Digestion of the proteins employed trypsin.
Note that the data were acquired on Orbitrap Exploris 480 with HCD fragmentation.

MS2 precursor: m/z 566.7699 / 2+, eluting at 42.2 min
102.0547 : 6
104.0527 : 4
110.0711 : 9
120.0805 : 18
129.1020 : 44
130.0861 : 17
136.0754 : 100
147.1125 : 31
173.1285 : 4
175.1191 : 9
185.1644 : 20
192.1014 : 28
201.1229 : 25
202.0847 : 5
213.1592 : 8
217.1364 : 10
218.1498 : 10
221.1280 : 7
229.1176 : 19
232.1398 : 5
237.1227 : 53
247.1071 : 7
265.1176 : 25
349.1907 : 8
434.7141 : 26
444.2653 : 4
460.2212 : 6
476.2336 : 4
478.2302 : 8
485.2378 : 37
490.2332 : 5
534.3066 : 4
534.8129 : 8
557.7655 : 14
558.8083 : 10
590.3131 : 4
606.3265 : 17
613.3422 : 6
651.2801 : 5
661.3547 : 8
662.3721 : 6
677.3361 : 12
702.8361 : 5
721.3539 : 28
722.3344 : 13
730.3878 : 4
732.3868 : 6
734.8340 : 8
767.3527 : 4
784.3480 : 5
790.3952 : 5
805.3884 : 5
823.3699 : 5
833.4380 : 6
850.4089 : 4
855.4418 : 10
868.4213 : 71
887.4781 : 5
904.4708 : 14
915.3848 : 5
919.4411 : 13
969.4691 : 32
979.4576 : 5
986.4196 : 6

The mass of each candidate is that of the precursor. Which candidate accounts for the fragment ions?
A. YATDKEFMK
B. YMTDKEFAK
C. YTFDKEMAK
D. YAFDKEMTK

Pick C, YTFDKEMAK. How many b and y ions does each candidate match? 4 for A, 6 for B, 14 for C and 4 for D.

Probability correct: 0.99
Explained peaks:
imm(E)	102.0547
imm(M)	104.0527
imm(F)	120.0805
y1-H2O+	129.1020
y1-NH3+	130.0861
imm(Y)	136.0754
y1+	147.1125
y2-NH3+	201.1229
y2+	218.1498
a2+	237.1227
b2-H2O+	247.1071
b2+	265.1176
y3+	349.1907
y7++	434.7141
y4-H2O+	460.2212
y8-H2O++	476.2336
y4+	478.2302
y8++	485.2378
precursor-H2O++	557.7655
y5+	606.3265
y6+	721.3539
b6+	784.3480
y7-H2O+	850.4089
y7+	868.4213
b7+	915.3848
y8+	969.4691
b8+	986.4196
Likely also present: VEATAAIEGSGK/2 at m/z 566.80, with b2+ 229.1176, y6+ 590.3131, y7+ 661.3547, y8+ 732.3868, y9+ 833.4380, y10+ 904.4708